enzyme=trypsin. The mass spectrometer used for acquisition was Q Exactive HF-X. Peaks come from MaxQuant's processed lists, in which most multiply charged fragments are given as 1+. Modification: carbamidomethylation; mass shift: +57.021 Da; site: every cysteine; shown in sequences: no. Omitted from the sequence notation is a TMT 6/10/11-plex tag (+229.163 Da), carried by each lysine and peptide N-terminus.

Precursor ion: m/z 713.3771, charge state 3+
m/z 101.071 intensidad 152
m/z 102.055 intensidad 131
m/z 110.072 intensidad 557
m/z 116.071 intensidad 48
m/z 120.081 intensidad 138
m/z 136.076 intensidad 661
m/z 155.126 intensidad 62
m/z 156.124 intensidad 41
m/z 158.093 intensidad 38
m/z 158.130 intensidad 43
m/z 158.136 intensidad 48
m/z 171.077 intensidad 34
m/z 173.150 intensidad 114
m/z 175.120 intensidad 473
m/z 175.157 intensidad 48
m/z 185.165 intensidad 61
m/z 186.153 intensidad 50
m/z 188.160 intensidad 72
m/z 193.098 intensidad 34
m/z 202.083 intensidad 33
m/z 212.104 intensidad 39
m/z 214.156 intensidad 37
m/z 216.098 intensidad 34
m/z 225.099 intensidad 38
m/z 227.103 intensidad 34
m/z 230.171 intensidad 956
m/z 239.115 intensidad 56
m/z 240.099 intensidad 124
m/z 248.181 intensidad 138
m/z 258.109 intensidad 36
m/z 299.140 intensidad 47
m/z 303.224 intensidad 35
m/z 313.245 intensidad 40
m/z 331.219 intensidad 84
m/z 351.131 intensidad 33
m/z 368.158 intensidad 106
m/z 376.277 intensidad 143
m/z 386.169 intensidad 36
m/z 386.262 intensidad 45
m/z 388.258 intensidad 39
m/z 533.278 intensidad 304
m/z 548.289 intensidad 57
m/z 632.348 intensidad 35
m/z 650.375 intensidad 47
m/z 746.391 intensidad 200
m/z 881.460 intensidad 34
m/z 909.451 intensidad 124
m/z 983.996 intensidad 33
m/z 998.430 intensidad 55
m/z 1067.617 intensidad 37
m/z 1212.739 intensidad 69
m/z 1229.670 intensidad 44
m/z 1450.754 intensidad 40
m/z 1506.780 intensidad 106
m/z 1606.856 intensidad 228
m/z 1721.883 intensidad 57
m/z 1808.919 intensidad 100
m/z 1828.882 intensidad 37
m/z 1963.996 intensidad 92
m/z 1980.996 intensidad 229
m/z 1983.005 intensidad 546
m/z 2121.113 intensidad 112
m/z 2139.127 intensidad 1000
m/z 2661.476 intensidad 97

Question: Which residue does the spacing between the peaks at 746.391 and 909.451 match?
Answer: The residue matching the gap of 163.060 is tyrosine (Y), residue mass 163.063.

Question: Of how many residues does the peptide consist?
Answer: It has 14 residues.

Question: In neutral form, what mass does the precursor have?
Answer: Neutral mass: 2137.109 Da; formula: (m/z − 1.00728) × 3.

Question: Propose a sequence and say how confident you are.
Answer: TSDVGGYYYEKIER - 99%

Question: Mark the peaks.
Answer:
y1: 175.120
y7: 1229.670
y10: 1506.780
b1: 331.219
b3: 533.278
b4: 632.348
b6: 746.391
b7: 909.451
b11: 1721.883
b13: 1963.996
y1-NH3: 158.093
a1: 303.224
a7: 881.460
int YEK: 650.375
imm. E: 102.055
imm. Y: 136.076
intact tag: 230.171

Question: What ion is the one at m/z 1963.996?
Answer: Peak m/z 1963.996 -> b13: the first 13 residues (TSDVGGYYYEKIE), charge 1+.